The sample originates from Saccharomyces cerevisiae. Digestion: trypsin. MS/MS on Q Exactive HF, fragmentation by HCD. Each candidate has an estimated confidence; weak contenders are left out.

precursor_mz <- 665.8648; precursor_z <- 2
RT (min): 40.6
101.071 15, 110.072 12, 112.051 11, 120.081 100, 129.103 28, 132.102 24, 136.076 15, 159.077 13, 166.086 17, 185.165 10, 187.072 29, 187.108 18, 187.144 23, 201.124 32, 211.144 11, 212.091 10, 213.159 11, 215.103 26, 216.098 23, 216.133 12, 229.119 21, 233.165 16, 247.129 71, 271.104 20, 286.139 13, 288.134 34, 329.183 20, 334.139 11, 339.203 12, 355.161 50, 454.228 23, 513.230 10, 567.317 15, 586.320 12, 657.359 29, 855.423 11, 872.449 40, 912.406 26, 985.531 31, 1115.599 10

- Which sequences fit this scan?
  SKEQLASQLVDL
P(correct): 99%

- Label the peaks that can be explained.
  247.129 = y2, 872.449 = b8, 985.531 = b9, 657.359 = b6, 132.102 = y1, 229.119 = y2-H2O, 329.183 = b6(2+), 101.071 = immonium Q, 586.320 = b5, 216.133 = b2, 855.423 = b8-NH3, 1115.599 = y10

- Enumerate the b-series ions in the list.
  b2, b5, b6, b8 and b9.

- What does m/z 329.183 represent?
  The annotation at m/z 329.183 is b6(2+), which stands for the first 6 residues (SKEQLA), charge 2+.

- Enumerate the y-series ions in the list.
  y1, y2 and y10.